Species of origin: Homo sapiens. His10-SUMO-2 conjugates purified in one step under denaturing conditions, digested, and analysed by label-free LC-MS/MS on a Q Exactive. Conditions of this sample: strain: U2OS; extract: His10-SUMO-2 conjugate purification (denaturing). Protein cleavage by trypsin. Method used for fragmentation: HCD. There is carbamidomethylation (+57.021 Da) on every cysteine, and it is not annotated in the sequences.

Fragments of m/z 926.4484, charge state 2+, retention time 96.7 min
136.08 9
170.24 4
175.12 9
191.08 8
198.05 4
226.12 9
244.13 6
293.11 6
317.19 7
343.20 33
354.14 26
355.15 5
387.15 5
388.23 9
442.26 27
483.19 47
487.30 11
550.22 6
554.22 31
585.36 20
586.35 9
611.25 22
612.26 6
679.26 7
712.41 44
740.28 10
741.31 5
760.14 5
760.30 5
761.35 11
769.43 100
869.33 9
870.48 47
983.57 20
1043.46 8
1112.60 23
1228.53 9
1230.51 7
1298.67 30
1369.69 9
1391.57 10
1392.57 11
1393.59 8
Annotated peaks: {"y1 +R": 175.12, "y3 +AA": 317.19, "y4 +A": 388.23, "y5 +V": 487.30, "y8 +PGA": 712.41, "y9 +G": 769.43, "y10 +T": 870.48, "y11 +L": 983.57, "y12 +E": 1112.60, "y14 +GE": 1298.67, "y15 +A": 1369.69, "b1 +[Carbamyl]-F": 191.08, "b2 +Y": 354.14, "b3 +E": 483.19, "b4 +A": 554.22, "b5 +G": 611.25, "b6 +E": 740.28, "b7 +E": 869.33, "int PGA": 226.12, "int YE": 293.11, "int EAGE": 387.15, "imm(Y)": 136.08}
Peptide candidates:
1. [Carbamyl]-FYEAGEELTGPGAVAAAR [0.99]
Mods: carbamylation on the N-terminus
Formula: C81H122N22O28
Theoretical neutral mass: 1850.8799 Da
Source protein: Probable fibrosin-1 (FBRS, Q9HAH7)
Protein positions: 377-394
Species: Homo sapiens
Order not fixed by the main ion series: P11-A13